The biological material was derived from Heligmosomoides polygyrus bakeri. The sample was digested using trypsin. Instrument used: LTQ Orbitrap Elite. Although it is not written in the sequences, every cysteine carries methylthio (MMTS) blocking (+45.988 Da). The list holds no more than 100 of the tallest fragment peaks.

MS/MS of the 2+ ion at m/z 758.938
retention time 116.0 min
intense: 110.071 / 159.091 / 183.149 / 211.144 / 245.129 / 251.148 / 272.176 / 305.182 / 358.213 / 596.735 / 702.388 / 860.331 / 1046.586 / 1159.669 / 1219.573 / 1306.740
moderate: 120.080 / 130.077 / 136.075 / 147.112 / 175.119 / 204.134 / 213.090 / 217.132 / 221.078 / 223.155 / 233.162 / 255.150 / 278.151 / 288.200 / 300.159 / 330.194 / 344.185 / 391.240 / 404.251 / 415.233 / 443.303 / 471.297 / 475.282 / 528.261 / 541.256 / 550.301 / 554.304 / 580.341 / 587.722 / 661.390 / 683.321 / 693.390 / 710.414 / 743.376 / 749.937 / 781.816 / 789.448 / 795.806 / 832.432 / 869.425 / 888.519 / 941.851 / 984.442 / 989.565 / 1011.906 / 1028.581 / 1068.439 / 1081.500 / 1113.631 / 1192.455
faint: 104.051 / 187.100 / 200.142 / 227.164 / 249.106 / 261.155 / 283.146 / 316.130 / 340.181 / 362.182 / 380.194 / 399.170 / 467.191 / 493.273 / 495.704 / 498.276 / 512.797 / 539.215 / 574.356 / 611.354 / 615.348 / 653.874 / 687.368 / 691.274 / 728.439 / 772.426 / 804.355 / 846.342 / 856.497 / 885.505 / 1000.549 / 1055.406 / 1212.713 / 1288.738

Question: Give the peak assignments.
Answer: 1046.586 (y11) | 358.213 (b3) | 211.144 (b2) | 245.129 (int. PF) | 1159.669 (y12) | 305.182 (y3) | 1306.740 (y13) | 183.149 (a2) | 789.448 (y8) | 147.112 (y1) | 443.303 (a4) | 120.080 (immonium F) | 471.297 (b4) | 204.134 (y2) | 217.132 (int. PF-CO) | 989.565 (y10) | 693.390 (y14-H2O++) | 888.519 (y9) | 749.937 (parent-H2O++) | 661.390 (y7) | 404.251 (y4) | 415.233 (int. PFIG) | 1113.631 (b11) | 1028.581 (y11-H2O) | 580.341 (y12++) | 574.356 (y6) | 728.439 (b7) | 772.426 (y8-NH3) | 856.497 (b8) | 653.874 (y13++) | 615.348 (int. PFIGTV) | 611.354 (b6-H2O) | 1288.738 (y13-H2O)

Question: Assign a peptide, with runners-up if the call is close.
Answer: LPFIGTVQSVAVTGK - 0.99

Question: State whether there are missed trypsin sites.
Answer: The peptide contains none.

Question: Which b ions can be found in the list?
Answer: b2, b3, b4, b7, b8 and b11.

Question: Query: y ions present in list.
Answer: y1, y2, y3, y4, y6, y7, y8, y9, y10, y11, y12 and y13.